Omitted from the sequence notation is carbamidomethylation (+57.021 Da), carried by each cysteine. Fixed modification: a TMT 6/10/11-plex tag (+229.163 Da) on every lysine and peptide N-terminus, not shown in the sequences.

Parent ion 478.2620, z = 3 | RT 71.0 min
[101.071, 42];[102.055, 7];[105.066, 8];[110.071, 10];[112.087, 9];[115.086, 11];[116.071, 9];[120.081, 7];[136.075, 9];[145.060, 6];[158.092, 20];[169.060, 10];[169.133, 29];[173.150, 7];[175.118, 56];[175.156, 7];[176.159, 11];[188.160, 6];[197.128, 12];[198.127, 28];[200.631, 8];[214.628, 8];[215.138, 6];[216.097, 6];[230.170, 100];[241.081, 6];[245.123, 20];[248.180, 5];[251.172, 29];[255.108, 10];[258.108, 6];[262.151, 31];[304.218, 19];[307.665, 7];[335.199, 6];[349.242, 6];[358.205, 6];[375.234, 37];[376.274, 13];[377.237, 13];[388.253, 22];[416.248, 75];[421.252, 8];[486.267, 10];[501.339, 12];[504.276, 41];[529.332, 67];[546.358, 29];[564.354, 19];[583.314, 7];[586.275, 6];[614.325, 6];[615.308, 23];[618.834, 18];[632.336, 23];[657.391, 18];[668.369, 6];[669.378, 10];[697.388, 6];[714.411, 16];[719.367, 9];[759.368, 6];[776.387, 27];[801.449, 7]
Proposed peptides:
- WLQGSQELSR: 0.99
Modifications: only the fixed ones; Formula: C60[13C]4H102N17[15N]O19; Calculated mass: 1431.7673 Da; Precursor error: -2.2 ppm; Intensity explained: 65%; Backbone bonds with an ion: 9 of 9; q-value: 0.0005; Residues whose order the peaks leave open: none
Ion assignments: Imm-Q (101.071) | Imm-E (102.055) | Imm-R-NH3 (112.087) | int(GS) (145.060) | y1-NH3 (158.092) | y1 (175.118) | int(SQ) (216.097) | cleaved tag (230.170) | y2-NH3 (245.123) | int(QE) (258.108) | y2 (262.151) | y5-H2O^2+ (307.665) | y3-NH3 (358.205) | y3 (375.234) | a1 (388.253) | b1 (416.248) | y4-H2O (486.267) | a2 (501.339) | y4 (504.276) | b2 (529.332) | y5-H2O (614.325) | y5-NH3 (615.308) | y5 (632.336) | b3 (657.391) | b4-NH3 (697.388) | b4 (714.411) | y6 (719.367) | y7-NH3 (759.368) | y7 (776.387) | b5 (801.449)

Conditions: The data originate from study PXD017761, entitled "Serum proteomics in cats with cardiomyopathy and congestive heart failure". The sample material stems from Felis catus. Conditions of this sample: material: serum. The proteins underwent trypsin digestion. Instrument | Q Exactive.